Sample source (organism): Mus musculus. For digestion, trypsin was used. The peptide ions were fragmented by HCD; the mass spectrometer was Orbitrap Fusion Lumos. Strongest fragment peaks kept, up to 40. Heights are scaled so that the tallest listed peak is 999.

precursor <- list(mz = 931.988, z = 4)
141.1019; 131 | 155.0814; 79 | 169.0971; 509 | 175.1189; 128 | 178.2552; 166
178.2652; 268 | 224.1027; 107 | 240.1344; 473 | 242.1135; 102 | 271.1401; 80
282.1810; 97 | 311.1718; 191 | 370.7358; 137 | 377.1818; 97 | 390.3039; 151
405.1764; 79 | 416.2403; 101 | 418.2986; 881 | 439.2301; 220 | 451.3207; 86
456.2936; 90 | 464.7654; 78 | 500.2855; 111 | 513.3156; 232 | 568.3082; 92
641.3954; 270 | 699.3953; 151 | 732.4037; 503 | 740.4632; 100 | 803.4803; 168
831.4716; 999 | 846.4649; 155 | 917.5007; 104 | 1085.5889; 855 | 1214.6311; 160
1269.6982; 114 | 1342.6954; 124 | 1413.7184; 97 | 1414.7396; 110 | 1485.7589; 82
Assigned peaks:
| m/z | ion |
|---|---|
| 141.1019 | internal PA-CO |
| 155.0814 | internal PG |
| 169.0971 | internal PA |
| 175.1189 | y1 |
| 224.1027 | internal PGS-H2O |
| 240.1344 | internal PAA |
| 242.1135 | internal PGS |
| 271.1401 | internal AAQ |
| 282.1810 | internal PAL |
| 311.1718 | internal PAAA |
| 390.3039 | a1 |
| 405.1764 | internal PGSY |
| 418.2986 | b1 |
| 439.2301 | internal PAAAQ |
| 456.2936 | y4 |
| 513.3156 | y5 |
| 568.3082 | internal PALSAQ |
| 699.3953 | y6 |
| 732.4037 | b4 |
| 803.4803 | a5 |
| 831.4716 | b5 |
| 846.4649 | y7 |
| 917.5007 | y8 |
| 1085.5889 | y10 |
| 1214.6311 | y11 |
| 1269.6982 | b10 |
| 1342.6954 | y12 |
| 1413.7184 | y13 |
ID: [+304.2071]-LPGC[+57.0215]VPAAAQPGSYPALSAQAAQEPAAFWGPLAR [0.90]
Chemical formula: C163[13C]7H259N43[15N]2O47S
Calculated mass: 3723.9156 Da
Bond coverage: 14 of 33
Protein's organism: Mus musculus